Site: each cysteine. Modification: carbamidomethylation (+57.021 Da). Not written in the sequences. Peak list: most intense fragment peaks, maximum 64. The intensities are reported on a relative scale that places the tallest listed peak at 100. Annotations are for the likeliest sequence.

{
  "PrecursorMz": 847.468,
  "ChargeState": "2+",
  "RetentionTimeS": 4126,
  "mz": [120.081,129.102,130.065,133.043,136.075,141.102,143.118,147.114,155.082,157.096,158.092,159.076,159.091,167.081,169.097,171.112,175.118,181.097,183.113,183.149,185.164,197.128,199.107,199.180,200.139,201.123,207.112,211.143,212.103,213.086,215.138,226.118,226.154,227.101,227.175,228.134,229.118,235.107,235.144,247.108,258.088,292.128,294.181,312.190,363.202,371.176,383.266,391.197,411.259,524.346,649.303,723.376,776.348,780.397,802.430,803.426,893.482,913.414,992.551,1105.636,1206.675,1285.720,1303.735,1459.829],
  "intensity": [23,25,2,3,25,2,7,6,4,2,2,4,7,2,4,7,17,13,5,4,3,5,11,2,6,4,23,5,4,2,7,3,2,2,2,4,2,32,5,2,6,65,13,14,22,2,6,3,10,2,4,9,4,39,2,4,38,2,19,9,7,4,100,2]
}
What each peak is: 175.118: y1 | 723.376: y7 | 780.397: y8 | 893.482: y9 | 992.551: y10 | 1105.636: y11 | 1206.675: y12 | 1303.735: y13 | 1459.829: y15 | 235.107: b2 | 292.128: b3 | 391.197: b4 | 158.092: y1-NH3 | 1285.720: y13-H2O | 207.112: a2 | 363.202: a4 | 129.102: int GV-CO | 143.118: int LG-CO | 157.096: int GV | 171.112: int LG | 181.097: int PT-H2O | 197.128: int VP | 199.107: int PT | 215.138: int TL | 228.134: int LGG | 294.181: int PTL-H2O | 312.190: int PTL | 383.266: int LVLG | 411.259: int VPTL | 524.346: int PTLVL | 120.081: F immonium | 136.075: Y immonium
Candidate sequences: {"SFGVPTLVLGGGGYTIR": "99%"}
Monoisotopic mass: 1692.9199 Da; Matched intensity: 84%; Protein match: histone deacetylase (PTTT1_LOCUS16804, A0A8J9X5J6); Residues: 274-290; Species: Phaeodactylum tricornutum

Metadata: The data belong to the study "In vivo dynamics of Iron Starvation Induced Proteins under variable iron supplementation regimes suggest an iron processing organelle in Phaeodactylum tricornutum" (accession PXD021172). The sample derives from Phaeodactylum tricornutum. Recorded for this sample: material: cells. Proteolysis was carried out with trypsin. The spectra were recorded on Q Exactive Plus.